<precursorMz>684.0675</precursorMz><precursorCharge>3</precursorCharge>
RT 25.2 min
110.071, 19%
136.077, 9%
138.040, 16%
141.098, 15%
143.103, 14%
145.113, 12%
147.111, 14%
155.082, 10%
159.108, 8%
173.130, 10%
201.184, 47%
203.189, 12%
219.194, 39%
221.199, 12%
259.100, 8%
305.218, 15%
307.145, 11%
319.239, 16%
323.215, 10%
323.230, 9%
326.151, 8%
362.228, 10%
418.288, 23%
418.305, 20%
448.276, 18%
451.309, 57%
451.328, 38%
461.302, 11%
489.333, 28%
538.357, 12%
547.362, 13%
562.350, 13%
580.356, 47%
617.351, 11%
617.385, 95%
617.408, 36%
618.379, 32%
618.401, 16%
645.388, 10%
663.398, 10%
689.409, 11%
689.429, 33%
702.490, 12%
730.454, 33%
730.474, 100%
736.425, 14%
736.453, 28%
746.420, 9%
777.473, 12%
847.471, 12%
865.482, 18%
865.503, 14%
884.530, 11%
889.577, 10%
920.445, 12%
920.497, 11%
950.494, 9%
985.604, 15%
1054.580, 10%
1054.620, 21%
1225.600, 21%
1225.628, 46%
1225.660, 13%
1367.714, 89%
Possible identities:
- (itraq8)-LAQLPGTSIEGVEK(itraq8) | 99%
Mods: an iTRAQ 8-plex tag on the N-terminus and an iTRAQ 8-plex tag on K14; Matched intensity: 33%; Bond coverage: 9 of 13; Source protein: transketolase (Ahy_B09g099515, A0A444XUY6); Neutral mass: 2049.181 Da; Stretches of unproven order: P5-T7, S8-I9, G11-V12
Assignments: b_4 at 730.474, b_3 at 617.385, y_1 at 451.309, y_2 at 580.356, y_4 at 736.453, b_2 at 489.333, b_8-18 at 1054.620, b_1 at 418.305, b_7 at 985.604, y_5 at 865.503, y_2-18 at 562.350, y_5-18 at 847.471

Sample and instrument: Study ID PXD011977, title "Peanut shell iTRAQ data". Derived from Arachis hypogaea. Sample conditions: run type: fraction series; material: shell; extract: high-pH reversed-phase peptide fraction; itraq channels: mixed treatment conditions. The digest was prepared with trypsin. The experiment used TripleTOF 5600 as its mass spectrometer.